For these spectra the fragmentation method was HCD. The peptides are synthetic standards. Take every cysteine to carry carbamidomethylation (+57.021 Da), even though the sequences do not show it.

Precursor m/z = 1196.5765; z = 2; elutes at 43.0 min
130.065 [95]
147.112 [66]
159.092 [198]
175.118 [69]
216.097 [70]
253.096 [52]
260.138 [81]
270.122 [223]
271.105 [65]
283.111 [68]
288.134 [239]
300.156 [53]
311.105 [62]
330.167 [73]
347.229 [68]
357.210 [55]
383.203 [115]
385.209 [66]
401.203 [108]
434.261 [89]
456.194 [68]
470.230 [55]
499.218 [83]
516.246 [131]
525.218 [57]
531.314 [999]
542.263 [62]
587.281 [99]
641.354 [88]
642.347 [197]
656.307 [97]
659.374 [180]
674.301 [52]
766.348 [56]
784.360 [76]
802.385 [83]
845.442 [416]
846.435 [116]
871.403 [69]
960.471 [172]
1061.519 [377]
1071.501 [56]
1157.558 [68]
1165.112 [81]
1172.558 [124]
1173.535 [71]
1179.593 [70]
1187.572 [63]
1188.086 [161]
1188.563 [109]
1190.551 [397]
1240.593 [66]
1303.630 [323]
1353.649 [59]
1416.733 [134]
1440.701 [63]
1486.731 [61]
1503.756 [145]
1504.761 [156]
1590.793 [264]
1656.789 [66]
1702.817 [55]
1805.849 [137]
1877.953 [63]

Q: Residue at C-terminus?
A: K = lysine.

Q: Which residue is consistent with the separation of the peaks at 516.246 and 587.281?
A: Observed difference: 71.035. Matching residue: alanine (A). Residue mass: 71.037.

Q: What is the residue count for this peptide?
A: Its length is 22 residues.

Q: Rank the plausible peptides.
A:
* WTLDASQSSLLETDGEQPSSLK - 0.99

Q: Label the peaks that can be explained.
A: y(1) = 147.112, imm W = 159.092, int. SQ = 216.097, a(2) = 260.138, b(2)-H2O = 270.122, b(2) = 288.134, int. LDA = 300.156, int. TLD = 330.167, y(3) = 347.229, b(3)-H2O = 383.203, int. PSSL = 385.209, int. TLDA = 401.203, y(4) = 434.261, b(4) = 516.246, y(5) = 531.314, b(5) = 587.281, y(6)-H2O = 641.354, y(6)-NH3 = 642.347, b(6)-H2O = 656.307, y(6) = 659.374, b(7)-H2O = 784.360, b(7) = 802.385, y(8) = 845.442, b(8)-H2O = 871.403, y(9) = 960.471, y(10) = 1061.519, b(10)-H2O = 1071.501, y(11)-H2O = 1172.558, y(11)-NH3 = 1173.535, precursor-H2O++ = 1187.572, y(11) = 1190.551, y(12) = 1303.630, y(13) = 1416.733, y(14)-NH3 = 1486.731, y(14) = 1503.756, y(14) iso1 = 1504.761, y(15) = 1590.793, y(17) = 1805.849

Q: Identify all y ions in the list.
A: y1, y3, y4, y5, y6, y8, y9, y10, y11, y12, y13, y14, y15 and y17.